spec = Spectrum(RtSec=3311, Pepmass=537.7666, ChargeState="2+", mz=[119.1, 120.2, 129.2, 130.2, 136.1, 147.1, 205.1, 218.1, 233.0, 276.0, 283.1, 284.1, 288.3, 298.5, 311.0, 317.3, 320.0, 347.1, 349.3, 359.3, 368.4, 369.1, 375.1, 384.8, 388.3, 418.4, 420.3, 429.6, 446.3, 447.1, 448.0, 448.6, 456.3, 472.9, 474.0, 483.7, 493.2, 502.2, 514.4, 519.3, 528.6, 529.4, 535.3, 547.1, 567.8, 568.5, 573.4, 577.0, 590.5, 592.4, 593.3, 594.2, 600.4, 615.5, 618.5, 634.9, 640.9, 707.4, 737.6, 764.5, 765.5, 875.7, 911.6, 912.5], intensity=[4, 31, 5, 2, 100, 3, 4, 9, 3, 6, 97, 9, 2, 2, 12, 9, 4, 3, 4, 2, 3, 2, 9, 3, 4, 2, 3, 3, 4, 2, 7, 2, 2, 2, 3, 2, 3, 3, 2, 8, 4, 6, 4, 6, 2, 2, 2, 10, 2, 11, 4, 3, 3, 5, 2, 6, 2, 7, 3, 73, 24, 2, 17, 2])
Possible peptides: {"YFGDGFAVAK": "99%"}
Mass error: +0.4 ppm; Intensity explained: 53%; Bond coverage: 9 of 9; Source protein: Formylmethanofuran--tetrahydromethanopterin formyltransferase (ffsA, A0ABF7PFI7); Residues: 125-134; Taxon: Methylorubrum extorquens; Neutral mass: 1073.519 Da
Peaks accounted for: 120.2 imm F; 129.2 y(1)-H2O; 147.1 y(1); 218.1 y(2); 283.1 a(2); 317.3 y(3); 368.4 b(3); 388.3 y(4); 456.3 y(9)++; 535.3 y(5); 592.4 y(6); 593.3 y(6) isotope; 707.4 y(7); 764.5 y(8); 765.5 y(8) isotope; 911.6 y(9); 912.5 y(9) isotope

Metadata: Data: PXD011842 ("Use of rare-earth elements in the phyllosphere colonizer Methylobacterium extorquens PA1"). The sample analysed here came from Methylorubrum extorquens PA1. Recorded for this sample: strain: PA1; material: bacterial cells. For digestion, trypsin was used. Run on Orbitrap Fusion, fragmented with HCD. Fragments were measured at unit resolution, so match them within 0.5 m/z.